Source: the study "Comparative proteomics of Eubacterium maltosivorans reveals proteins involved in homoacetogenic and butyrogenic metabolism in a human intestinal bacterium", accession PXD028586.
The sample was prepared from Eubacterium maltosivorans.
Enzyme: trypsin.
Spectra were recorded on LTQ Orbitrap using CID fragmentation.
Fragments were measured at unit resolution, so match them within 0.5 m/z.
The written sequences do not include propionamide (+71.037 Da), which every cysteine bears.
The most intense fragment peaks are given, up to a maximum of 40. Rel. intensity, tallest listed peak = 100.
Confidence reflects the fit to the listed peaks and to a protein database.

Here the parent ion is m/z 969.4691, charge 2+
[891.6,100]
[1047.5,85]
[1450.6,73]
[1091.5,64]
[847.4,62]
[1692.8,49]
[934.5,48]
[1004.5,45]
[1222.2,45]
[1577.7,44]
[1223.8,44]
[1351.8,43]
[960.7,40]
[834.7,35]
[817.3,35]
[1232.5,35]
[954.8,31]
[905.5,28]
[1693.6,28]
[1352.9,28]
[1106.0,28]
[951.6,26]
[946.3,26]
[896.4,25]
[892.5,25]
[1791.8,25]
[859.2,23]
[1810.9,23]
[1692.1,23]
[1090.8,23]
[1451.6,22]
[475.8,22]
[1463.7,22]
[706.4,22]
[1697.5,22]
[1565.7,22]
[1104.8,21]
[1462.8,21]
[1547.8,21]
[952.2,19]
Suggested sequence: KIMDVEMSLGQMVDDVK [99%]
Modifications: none; Theoretical neutral mass: 1936.9308 Da; Matched intensity: 76%; Cleavages seen: 14 of 16; Measured neutral mass: 1936.924 Da
Interpreted peaks:
mz,ion
891.6,y8
1047.5,b9
1450.6,y13
1091.5,y10
847.4,b7
1692.8,b15
934.5,b8
1004.5,y9
1222.2,y11
1577.7,b14
1351.8,y12
960.7,prec-H2O^2+
817.3,y7-NH3
1232.5,b11
905.5,y16^2+
1693.6,b15 iso1
1352.9,y12 iso1
896.4,b16^2+ or y16-H2O^2+
892.5,y8 iso1
1791.8,b16
1451.6,y13 iso1
1463.7,b13 iso1
706.4,y6
1565.7,y14
1104.8,b10
1462.8,b13
1547.8,y14-H2O